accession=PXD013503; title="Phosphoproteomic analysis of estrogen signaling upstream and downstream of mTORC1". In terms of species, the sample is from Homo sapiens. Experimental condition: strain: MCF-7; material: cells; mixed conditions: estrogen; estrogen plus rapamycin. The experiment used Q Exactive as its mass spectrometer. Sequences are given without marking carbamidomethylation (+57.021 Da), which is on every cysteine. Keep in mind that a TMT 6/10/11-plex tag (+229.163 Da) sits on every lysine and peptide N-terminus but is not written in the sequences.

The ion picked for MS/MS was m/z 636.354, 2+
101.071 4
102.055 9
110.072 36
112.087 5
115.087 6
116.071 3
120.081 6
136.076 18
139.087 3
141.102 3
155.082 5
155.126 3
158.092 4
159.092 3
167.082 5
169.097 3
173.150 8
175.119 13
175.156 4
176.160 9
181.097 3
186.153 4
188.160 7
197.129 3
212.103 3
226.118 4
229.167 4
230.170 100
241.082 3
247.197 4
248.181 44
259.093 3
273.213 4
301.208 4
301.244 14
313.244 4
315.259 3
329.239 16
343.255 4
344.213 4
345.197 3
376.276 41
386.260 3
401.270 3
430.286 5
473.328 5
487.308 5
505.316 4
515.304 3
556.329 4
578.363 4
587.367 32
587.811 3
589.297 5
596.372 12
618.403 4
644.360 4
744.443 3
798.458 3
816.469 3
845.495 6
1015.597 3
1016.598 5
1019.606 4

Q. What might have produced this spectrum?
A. VTGS[Phospho]LEK
Est. probability: 98%

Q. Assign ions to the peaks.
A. immonium E at 102.06; whole tag at 230.17; a1+ at 301.24; b1+ at 329.24; y4-H3PO4++ at 344.21; y1+ at 376.28; b2+ at 430.29; b3+ at 487.31; y2+ at 505.32; b4-H3PO4+ at 556.33; prec-H3PO4++ at 587.37; y3+ at 618.40; y5-H3PO4+ at 744.44; b6-H3PO4+ at 798.46; y6-H3PO4+ at 845.50

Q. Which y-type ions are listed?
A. y1, y2 and y3.

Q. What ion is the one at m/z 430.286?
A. Assignment for m/z 430.286: b2+, i.e. the first 2 residues (VT), charge 1+.

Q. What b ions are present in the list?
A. b1, b2 and b3.

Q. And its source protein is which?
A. Nuclear receptor coactivator 6 (NCOA6, Q14686), residues 1835 to 1841.